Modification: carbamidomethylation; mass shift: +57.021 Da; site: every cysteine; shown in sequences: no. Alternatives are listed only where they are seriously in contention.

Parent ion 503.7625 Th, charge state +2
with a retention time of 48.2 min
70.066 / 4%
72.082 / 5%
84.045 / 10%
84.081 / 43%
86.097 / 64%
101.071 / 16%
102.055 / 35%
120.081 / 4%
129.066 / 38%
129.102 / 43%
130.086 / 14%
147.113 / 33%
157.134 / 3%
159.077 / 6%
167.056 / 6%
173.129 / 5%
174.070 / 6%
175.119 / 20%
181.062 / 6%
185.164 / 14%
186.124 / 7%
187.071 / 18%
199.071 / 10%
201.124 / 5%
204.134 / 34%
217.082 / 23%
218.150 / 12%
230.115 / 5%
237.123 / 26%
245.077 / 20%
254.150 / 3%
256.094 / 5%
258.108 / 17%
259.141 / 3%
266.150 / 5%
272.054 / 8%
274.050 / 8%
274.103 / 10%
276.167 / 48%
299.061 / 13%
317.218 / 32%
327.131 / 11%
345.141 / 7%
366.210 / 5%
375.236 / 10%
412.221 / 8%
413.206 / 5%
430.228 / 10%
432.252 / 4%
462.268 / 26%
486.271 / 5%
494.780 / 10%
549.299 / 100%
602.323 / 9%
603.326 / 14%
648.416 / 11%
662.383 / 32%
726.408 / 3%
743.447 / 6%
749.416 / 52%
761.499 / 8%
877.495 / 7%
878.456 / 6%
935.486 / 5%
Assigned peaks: y1 +R 175.119; y2 +T 276.167; y3 +V 375.236; y4 +S 462.268; y5 +S 549.299; y6 +L 662.383; y7 +S 749.416; y8 +E 878.456; y9 +G 935.486; b2 +AG 129.066; b3 +E 258.108; b4 +S 345.141; y2-17 259.141; y5-18(2+) 266.150; y7-18(2+) 366.210; b4-18 327.131; a2 101.071; a3 230.115; int. GE-28 159.077; int. SL-28 173.129; int. GE 187.071; int. ES-18 199.071; int. SL 201.124; int. ES 217.082; int. GES-18 256.094; int. GES 274.103; imm(V) 72.082; imm(E-18) 84.045; imm(L/I) 86.097; imm(E) 102.055
Suggested sequence: AGESLSSVTR (prob. 99%)
Molecular formula: C40H71N13O17; Theoretical neutral mass: 1005.5091 Da; Matched intensity: 58%; Organism: Pseudomonas aeruginosa; Order taken from the database: none

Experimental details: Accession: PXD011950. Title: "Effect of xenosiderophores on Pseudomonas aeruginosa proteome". Derived from Pseudomonas aeruginosa PAO1. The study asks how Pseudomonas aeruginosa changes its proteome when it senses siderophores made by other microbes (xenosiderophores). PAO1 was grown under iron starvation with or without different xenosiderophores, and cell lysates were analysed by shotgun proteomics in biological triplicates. Recorded for this sample: strain: PAO1; material: cell lysate; medium: iron-starvation medium. The enzyme used for digestion was trypsin. Instrument: Q Exactive.